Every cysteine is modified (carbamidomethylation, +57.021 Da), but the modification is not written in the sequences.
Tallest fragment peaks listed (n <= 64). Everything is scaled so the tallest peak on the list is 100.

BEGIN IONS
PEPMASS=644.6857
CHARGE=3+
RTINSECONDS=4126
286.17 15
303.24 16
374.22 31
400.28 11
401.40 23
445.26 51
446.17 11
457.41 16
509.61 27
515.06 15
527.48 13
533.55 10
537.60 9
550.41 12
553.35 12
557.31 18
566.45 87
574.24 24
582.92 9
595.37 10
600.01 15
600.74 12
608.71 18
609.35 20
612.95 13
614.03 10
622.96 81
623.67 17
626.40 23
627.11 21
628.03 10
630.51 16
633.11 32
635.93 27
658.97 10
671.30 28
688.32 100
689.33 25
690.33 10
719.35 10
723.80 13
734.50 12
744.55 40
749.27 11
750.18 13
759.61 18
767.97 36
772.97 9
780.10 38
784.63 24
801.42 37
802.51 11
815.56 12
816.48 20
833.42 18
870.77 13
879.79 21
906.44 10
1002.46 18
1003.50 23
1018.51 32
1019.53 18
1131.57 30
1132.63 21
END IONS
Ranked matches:
1) AASGLKDFDLLLNEAAQR	very high
Modified residues: none | Monoisotopic mass: 1931.0112 Da | Precursor mass error: +12.4 ppm | Matched intensity: 53% | Backbone bonds with an ion: 9 of 17 | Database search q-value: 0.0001
Fragment matches:
286.17 y2-NH3
303.24 y2
374.22 y3
400.28 b5
401.40 y7^2
445.26 y4
446.17 y4 13C
557.31 b11-H2O^2 or y5-NH3
566.45 b11^2
574.24 y5
622.96 b12^2
688.32 y6
689.33 y6 13C
744.55 b14^2
780.10 b15^2
801.42 y7
802.51 y7 13C
815.56 b16^2
879.79 b17^2
1018.51 b10
1019.53 b10 13C
1131.57 b11
1132.63 b11 13C

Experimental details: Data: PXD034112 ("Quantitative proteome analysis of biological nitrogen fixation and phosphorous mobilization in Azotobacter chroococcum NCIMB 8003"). Conditions of this sample: organism: Azotobacter chroococcum; strain: NCIMB 8003; material: cells. enzyme=trypsin. Fragmentation was carried out by CID, with Orbitrap Fusion as the instrument. Fragment masses are of low resolution, good to about 0.5 m/z.